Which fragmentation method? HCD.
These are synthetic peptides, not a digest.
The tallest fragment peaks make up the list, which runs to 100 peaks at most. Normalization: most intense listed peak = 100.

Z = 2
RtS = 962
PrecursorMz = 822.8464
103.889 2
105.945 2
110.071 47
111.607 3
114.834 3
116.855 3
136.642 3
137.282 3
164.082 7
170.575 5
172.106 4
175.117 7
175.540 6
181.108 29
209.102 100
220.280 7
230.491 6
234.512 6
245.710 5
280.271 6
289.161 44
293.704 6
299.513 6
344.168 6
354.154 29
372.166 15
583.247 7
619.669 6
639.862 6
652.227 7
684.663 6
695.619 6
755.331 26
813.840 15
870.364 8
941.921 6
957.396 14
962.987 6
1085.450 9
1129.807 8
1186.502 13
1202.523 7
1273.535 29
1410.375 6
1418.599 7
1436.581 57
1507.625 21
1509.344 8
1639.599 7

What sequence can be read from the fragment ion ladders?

The uncharged mass of the precursor at m/z 822.8464 (2+) is 1643.678 Da.

Reading from the C-terminal end, the y series starts at water plus a proton (19.018):
y1 175.117: +156.099 = R
y2 289.161: +114.044 = N
y(n) 755.331: +466.170 = a gap, not read here
y(n) 870.364: +115.033 = D
y(n) 957.396: +87.032 = S
y(n) 1085.450: +128.054 = Q
y(n) 1186.502: +101.052 = T
y(n) 1273.535: +87.033 = S
y(n) 1436.581: +163.046 = Y
y(n) 1507.625: +71.044 = A
The last y ion falls 137.06 short of MH+, which corresponds to H

b series from the N-terminal end, starting value H+ (1.007):
b2 209.102: +208.095 = a mass that would fit A + H
b3 372.166: +163.064 = Y

Putting the steps together: HAYSTQSD<466.170>NR. This is not a full sequence.

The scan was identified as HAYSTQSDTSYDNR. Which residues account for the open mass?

466.170 Da is TSYD, whose residues add up to 466.170.
Total: 1643.681 Da calculated, 1643.678 Da from the precursor.

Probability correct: 99%
Peak labels: 110.07 H immonium; 175.12 y1+; 181.11 a2+; 209.10 b2+; 289.16 y2+; 344.17 a3+; 354.15 b3-H2O+; 372.17 b3+; 755.33 y6+; 813.84 p-H2O++; 870.36 y7+; 957.40 y8+; 1085.45 y9+; 1186.50 y10+; 1273.54 y11+; 1418.60 y12-H2O+; 1436.58 y12+; 1507.63 y13+